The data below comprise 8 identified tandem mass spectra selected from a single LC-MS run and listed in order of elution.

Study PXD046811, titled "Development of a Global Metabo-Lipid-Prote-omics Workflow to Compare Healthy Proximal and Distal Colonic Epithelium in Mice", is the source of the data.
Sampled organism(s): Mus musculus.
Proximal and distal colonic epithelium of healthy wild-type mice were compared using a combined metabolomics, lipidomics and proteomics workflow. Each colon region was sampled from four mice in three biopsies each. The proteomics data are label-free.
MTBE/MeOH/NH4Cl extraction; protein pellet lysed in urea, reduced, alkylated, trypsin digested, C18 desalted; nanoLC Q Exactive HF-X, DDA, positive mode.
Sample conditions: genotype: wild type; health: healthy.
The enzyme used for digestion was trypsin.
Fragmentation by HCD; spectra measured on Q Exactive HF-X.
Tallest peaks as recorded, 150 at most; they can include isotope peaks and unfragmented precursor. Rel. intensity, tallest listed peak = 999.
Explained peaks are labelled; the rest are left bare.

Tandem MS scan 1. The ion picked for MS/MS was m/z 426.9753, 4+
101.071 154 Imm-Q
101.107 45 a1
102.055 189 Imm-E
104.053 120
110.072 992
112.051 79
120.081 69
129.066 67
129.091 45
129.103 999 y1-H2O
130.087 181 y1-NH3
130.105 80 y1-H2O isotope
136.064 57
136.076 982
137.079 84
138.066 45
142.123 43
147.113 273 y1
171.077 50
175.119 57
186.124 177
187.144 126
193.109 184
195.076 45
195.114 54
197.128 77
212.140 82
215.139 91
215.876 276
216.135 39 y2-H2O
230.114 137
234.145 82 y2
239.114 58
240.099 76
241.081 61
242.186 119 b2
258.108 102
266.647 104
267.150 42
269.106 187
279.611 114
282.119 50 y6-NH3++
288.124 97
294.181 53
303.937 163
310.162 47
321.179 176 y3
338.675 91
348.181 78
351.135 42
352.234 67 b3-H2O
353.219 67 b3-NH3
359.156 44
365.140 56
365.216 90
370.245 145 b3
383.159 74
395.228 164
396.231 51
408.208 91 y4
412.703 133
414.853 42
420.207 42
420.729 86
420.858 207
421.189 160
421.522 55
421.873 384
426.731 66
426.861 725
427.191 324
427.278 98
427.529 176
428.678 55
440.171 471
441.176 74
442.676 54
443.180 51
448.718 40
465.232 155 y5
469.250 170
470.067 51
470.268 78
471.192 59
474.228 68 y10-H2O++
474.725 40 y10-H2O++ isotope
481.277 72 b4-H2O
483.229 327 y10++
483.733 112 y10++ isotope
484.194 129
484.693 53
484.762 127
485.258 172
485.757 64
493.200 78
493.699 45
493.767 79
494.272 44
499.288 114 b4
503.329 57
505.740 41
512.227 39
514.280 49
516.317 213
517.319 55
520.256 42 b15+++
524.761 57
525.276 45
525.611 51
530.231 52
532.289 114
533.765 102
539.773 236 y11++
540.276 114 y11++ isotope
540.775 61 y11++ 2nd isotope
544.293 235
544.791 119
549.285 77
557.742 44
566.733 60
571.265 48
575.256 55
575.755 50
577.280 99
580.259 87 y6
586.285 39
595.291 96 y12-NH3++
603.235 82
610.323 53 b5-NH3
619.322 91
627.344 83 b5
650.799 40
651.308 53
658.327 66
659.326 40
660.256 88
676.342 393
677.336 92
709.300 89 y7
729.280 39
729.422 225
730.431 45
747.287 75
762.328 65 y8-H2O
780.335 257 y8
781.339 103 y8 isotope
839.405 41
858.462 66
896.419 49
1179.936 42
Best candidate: KLQEQLGKAEDGSSSK - firm
Looks chimeric with: HMNGYGSHTFK/3 at m/z 426.86, with b2 269.106, y2 294.181, y3 395.228, b4 440.171, y4 532.289, b5 603.235, y5 619.322, b6 660.256, y6 676.342, b7 747.287, y7 839.405

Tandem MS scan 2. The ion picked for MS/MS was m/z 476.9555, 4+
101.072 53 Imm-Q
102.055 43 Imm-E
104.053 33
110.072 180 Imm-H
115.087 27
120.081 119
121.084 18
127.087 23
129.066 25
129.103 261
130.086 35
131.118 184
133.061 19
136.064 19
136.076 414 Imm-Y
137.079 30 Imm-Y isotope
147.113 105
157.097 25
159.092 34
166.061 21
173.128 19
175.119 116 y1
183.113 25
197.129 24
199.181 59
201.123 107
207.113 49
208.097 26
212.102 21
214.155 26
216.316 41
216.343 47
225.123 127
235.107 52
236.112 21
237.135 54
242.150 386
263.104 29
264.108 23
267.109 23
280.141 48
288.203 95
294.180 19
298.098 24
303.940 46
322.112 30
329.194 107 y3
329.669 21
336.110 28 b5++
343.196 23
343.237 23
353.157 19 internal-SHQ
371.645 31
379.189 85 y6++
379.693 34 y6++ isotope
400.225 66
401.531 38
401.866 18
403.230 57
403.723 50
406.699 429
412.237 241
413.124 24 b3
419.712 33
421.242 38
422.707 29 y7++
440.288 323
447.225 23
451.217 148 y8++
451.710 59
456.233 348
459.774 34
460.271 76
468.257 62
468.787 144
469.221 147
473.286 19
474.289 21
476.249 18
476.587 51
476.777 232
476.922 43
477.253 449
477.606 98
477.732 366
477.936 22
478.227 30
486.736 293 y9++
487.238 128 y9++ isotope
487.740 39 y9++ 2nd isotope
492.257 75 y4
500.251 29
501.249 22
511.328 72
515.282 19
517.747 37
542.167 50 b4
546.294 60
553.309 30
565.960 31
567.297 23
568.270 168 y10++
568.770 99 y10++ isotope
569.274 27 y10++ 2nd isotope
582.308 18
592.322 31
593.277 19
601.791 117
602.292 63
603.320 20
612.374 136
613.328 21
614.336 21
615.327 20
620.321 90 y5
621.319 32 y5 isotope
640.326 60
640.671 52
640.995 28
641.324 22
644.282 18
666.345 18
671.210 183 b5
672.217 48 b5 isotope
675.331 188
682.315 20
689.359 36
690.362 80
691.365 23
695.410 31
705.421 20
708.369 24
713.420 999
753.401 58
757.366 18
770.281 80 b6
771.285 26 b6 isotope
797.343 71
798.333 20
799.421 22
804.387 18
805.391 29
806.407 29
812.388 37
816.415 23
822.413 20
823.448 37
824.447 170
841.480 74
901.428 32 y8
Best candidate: DC(+57.02)HEEVYAGSHQYPGR - firm

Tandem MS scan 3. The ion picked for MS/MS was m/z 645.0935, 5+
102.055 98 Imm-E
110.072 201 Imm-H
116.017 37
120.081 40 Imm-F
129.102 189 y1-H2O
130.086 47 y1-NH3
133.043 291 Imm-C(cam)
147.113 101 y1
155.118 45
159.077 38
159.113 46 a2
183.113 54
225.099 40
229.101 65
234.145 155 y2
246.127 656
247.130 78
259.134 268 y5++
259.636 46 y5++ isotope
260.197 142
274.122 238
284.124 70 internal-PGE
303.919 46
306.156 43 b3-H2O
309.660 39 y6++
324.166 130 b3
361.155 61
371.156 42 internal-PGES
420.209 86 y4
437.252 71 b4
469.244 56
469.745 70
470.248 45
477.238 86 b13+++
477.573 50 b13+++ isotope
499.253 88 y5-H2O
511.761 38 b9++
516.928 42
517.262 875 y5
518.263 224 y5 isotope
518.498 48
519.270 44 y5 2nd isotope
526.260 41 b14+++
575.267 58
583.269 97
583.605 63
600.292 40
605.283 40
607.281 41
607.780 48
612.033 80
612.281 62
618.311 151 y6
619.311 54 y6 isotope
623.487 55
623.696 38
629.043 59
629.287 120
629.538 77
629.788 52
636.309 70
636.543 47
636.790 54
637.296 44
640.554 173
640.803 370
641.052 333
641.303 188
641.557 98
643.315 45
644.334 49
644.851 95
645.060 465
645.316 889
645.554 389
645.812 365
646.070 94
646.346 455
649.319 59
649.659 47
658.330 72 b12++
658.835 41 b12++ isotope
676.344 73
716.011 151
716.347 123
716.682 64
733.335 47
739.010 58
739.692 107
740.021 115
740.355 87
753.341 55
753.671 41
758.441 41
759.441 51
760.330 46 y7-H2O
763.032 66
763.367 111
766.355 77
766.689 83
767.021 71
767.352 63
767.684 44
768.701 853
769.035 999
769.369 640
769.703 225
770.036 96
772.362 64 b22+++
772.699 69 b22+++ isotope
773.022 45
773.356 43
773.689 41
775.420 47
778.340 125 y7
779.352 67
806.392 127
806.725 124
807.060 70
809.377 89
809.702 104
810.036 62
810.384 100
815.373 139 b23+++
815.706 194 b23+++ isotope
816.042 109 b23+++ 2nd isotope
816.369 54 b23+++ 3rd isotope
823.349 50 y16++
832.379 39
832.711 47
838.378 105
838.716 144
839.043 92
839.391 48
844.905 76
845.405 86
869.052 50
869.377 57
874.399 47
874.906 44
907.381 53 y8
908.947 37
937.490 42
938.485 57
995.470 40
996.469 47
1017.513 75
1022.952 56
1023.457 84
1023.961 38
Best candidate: VSHITFAHEVGHNFGSPHDSGTEC(+57.02)TPGESK - good

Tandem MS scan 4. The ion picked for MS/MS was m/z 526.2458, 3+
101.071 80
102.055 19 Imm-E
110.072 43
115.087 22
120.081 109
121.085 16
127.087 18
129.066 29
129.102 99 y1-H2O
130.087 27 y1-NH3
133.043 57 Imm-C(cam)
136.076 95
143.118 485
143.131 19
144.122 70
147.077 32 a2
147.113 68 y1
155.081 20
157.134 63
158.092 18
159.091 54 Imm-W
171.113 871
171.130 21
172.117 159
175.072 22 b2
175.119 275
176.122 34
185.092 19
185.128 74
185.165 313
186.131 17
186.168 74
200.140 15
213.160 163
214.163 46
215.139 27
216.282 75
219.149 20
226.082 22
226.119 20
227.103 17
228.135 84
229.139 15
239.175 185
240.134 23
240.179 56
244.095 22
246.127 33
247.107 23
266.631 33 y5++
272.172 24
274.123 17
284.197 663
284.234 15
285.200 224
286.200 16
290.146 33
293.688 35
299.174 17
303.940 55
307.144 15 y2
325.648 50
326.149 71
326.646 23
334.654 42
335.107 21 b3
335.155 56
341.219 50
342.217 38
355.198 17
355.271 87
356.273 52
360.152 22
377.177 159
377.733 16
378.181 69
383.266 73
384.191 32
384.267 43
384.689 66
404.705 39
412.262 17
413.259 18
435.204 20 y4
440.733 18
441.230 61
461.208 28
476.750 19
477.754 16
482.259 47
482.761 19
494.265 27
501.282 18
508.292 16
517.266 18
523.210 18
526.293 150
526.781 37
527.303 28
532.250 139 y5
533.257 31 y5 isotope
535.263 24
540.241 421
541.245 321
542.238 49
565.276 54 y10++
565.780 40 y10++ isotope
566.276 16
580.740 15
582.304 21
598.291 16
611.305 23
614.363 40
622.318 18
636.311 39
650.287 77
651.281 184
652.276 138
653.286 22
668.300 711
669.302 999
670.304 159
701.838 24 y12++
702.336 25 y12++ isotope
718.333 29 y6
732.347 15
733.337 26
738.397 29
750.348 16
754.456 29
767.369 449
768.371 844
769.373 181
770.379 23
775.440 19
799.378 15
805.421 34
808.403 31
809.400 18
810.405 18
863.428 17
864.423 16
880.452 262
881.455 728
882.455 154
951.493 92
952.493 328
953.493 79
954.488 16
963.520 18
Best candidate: SSC(+57.02)LGPEKWPGAC(+57.02)K - good

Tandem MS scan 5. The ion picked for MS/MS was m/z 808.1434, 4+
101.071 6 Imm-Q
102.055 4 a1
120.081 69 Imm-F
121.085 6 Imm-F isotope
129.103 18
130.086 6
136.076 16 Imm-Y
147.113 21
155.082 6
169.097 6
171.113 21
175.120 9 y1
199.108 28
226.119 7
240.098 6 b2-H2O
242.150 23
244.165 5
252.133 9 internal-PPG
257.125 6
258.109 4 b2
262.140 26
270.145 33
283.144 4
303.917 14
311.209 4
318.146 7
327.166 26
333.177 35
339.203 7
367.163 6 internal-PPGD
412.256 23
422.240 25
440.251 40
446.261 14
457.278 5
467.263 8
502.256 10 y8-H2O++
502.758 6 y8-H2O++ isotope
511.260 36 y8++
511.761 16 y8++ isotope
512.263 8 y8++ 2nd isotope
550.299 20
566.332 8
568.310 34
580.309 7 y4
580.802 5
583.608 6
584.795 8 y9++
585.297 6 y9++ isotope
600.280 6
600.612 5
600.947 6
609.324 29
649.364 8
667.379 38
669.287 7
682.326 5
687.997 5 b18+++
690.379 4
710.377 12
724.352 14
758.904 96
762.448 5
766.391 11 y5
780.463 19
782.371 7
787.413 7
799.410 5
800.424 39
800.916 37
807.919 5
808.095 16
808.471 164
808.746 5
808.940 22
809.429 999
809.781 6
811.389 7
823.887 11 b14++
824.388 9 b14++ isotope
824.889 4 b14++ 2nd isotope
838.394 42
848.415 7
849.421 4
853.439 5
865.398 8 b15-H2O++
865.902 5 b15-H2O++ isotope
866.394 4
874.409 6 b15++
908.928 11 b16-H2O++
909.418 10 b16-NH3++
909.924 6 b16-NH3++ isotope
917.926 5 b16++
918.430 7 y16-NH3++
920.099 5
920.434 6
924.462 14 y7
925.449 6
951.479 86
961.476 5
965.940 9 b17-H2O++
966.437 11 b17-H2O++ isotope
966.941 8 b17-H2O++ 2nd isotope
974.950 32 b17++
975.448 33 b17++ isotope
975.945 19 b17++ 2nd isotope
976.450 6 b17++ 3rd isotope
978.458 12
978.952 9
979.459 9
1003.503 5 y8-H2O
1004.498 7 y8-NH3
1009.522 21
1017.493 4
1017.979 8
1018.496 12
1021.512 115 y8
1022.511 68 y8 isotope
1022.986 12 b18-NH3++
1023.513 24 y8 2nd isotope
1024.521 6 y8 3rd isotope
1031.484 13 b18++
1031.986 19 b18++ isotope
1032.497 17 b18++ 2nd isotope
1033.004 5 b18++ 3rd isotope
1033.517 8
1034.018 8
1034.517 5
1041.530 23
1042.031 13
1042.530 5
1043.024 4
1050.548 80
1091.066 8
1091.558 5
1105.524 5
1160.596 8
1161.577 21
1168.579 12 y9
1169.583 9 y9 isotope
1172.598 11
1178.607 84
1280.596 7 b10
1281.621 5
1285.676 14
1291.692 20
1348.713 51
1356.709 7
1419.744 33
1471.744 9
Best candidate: EQFYHKVNFSPPGDTSNLFPGTWYLER - good

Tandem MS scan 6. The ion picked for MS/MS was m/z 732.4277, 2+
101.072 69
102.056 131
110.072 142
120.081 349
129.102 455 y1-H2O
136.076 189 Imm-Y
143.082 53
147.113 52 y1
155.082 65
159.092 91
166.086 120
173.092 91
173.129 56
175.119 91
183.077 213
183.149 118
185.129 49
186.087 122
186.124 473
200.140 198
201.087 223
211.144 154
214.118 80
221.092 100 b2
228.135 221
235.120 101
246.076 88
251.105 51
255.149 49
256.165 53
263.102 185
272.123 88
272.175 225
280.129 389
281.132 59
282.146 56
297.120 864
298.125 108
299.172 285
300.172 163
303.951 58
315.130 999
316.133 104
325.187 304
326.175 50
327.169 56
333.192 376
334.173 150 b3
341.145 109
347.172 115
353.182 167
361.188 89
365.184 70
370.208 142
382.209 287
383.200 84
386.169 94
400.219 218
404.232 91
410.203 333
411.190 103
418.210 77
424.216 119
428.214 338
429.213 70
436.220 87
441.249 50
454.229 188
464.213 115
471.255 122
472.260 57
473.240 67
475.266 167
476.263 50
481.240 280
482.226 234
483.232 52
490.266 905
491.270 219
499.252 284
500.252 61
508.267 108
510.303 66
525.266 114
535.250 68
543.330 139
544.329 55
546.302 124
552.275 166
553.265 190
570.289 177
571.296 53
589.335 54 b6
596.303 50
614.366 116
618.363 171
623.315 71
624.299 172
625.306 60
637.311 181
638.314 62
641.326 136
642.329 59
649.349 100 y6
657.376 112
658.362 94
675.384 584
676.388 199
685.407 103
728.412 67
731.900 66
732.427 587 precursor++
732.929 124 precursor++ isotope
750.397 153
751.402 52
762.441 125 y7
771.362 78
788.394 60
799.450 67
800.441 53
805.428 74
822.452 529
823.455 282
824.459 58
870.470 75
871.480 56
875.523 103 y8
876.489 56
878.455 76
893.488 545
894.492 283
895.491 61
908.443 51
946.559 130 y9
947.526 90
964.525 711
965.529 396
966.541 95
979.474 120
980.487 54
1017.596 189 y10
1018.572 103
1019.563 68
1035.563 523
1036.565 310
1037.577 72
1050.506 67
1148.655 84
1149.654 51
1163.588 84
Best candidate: YGLLAAILGDKTTK - good
Looks chimeric with: EANLAAAFGKPINF/2 at m/z 731.89, with y1 166.086, b2 201.087, y2 280.129, b3 315.130, b4 428.214, y4 490.266, b5 499.252, b6 570.289, y5 618.363, b7 641.326, y6 675.384, b8 788.394, y7 822.452, y8 893.488, y9 964.525, y10 1035.563, y11 1148.655

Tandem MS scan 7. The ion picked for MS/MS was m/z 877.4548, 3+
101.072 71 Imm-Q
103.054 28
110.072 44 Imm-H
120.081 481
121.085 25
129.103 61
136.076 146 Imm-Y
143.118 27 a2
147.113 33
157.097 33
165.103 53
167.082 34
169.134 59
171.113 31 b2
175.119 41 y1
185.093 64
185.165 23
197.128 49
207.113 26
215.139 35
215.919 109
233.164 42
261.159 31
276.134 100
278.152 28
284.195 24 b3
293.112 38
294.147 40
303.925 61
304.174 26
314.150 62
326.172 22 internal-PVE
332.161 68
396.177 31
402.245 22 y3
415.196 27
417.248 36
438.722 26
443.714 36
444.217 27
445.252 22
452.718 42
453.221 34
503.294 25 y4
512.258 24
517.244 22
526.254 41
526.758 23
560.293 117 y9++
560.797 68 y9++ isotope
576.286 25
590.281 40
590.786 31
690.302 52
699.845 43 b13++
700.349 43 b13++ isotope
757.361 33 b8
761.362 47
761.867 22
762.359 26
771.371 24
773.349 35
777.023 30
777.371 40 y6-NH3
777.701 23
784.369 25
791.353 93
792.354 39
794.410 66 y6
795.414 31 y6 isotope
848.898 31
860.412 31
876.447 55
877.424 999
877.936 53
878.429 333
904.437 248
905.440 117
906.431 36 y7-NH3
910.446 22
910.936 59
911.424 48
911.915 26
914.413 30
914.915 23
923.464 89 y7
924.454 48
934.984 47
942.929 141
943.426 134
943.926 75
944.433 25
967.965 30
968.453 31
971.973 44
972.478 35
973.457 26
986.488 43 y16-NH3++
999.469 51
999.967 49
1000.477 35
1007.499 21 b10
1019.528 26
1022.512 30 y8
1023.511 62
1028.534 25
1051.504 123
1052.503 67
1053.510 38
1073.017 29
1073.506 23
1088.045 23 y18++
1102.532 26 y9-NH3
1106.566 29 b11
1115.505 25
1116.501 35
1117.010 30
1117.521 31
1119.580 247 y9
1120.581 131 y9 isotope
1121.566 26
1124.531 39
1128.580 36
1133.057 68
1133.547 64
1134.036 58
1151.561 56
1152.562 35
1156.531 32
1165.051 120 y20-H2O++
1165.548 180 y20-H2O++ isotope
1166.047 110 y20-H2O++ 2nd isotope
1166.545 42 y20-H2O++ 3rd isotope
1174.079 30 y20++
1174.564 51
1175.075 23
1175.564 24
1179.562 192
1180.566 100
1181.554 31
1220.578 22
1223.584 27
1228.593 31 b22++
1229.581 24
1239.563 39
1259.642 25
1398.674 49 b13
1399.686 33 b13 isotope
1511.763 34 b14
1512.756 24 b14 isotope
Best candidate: LGLGDSVDLHVYEIPVEYQTVQR - firm
Looks chimeric with: FRC(+57.02)PETLFQPSFIGMESAGIHETTYNSIM(+15.99)K/4 at m/z 877.67, with y1 147.113, y2 294.147, b2 304.174, b5 690.302, y6 771.371, y8 973.457, b8 1051.504, b9 1179.562, y10 1239.563

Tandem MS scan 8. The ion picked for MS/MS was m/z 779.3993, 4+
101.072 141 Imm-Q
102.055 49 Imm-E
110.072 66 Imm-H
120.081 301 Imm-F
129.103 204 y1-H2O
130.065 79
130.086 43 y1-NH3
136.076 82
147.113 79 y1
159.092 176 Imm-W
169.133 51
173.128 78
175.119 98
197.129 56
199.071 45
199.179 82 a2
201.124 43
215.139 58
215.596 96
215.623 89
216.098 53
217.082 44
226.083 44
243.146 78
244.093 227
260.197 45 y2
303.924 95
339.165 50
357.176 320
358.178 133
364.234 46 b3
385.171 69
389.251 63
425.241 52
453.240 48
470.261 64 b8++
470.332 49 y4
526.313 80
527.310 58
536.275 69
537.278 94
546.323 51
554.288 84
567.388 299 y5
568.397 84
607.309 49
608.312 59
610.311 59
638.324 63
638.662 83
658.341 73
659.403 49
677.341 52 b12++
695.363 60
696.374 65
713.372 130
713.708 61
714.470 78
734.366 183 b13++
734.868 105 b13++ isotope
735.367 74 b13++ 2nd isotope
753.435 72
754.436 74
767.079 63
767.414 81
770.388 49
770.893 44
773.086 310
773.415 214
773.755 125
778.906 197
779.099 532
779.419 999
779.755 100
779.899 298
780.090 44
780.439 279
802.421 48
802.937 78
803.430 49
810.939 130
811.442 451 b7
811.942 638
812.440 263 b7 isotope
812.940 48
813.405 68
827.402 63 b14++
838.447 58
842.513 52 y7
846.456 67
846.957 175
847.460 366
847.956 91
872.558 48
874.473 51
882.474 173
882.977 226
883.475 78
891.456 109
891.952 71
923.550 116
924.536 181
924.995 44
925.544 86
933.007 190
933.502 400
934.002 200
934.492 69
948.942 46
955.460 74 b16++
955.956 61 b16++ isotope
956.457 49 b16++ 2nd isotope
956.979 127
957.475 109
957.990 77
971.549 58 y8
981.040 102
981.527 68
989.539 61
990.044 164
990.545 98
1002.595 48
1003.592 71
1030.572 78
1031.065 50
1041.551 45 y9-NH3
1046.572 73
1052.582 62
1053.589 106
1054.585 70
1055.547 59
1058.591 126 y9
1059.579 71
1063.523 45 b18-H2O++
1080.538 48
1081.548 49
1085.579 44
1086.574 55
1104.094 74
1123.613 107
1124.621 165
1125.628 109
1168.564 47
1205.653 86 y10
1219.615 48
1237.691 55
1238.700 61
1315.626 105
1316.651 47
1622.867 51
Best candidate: ILHGFKDQVGEENWQQFSEQFPPLLK - good
Looks chimeric with: QDLLTAAPASEIAEGLNLHTIR/3 at m/z 778.42, with y1 175.119, b2 244.093, b3 357.176, y3 389.251, y6 753.435, y9 1052.582, y10 1123.613